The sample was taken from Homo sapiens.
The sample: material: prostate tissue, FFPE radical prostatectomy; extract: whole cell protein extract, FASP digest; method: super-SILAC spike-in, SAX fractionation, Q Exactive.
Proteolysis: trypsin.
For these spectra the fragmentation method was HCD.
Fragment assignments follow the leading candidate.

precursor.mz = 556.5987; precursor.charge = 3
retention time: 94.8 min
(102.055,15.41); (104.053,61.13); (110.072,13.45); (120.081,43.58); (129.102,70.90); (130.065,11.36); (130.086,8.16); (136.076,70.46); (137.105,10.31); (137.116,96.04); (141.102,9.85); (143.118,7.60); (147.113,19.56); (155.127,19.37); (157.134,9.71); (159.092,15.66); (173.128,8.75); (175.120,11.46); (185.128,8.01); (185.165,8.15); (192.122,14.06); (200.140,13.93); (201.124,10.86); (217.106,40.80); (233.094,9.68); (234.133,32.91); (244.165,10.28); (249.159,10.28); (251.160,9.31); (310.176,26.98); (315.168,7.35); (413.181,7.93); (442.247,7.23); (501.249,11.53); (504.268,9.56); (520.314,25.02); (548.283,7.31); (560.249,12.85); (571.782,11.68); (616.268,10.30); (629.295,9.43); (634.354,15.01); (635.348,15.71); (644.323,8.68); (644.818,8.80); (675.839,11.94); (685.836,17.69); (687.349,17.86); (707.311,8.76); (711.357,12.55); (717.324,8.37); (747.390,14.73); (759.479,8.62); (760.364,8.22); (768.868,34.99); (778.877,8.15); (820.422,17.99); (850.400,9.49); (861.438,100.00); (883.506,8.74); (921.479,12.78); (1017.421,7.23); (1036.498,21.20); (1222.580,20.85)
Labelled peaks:
- y1, 147.113
- y2, 310.176
- y4, 520.314
- y5, 634.354
- y7, 820.422
- y8, 921.479
- y9, 1036.498
- y10, 1222.580
- y11 2+, 675.839
- y12 2+, 711.357
- y13 2+, 768.868
- y1-H2O, 129.102
- y1-NH3, 130.086
- y13-NH3 2+, 760.364
- int N[+0.9840]AK, 315.168
- int N[+0.9840]AKW, 501.249
- immonium E, 102.055
- immonium M, 104.053
- immonium Y, 136.076
- immonium W, 159.092
Peptide call: MN[+0.9840]AKWDTGENPIYK
Est. probability: 99%
Theoretical neutral mass: 1666.7661 Da | Share of listed intensity explained: 40% | Backbone bonds with an ion: 11 of 13 | Source protein: Integrin beta-1 (ITGB1, P05556) | Protein's organism: Homo sapiens | Observed mass: 1666.774 Da | Residues the ladder does not order: G8-E9, P11-I12